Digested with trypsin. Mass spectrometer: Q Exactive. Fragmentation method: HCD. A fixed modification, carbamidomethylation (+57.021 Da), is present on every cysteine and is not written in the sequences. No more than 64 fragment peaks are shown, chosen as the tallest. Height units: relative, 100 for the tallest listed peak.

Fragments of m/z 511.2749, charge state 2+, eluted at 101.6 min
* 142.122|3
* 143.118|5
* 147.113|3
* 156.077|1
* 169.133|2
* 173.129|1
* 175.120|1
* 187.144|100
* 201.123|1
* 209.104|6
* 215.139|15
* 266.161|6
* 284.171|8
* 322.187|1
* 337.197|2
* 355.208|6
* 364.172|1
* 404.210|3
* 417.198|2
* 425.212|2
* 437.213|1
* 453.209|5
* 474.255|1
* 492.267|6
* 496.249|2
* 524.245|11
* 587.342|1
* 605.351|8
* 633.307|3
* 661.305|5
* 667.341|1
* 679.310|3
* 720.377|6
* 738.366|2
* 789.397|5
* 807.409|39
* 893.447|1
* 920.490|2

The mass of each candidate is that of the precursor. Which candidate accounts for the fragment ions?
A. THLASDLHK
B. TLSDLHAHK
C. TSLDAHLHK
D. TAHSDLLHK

The answer is B. Matching b and y ions: 4 for A, 12 for B, 7 for C and 4 for D.

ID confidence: high, 99%
Peak assignments:
* 147.113 = y1+
* 173.129 = internal LS-CO
* 187.144 = a2+
* 201.123 = internal LS
* 209.104 = internal HA
* 215.139 = b2+
* 266.161 = y2-H2O+
* 284.171 = y2+
* 322.187 = internal LHA
* 337.197 = y3-H2O+
* 355.208 = y3+
* 404.210 = y7++
* 417.198 = b4+
* 437.213 = internal DLHA
* 453.209 = internal SDLH
* 474.255 = y4-H2O+
* 492.267 = y4+
* 605.351 = y5+
* 667.341 = b6+
* 720.377 = y6+
* 789.397 = y7-H2O+
* 807.409 = y7+
* 920.490 = y8+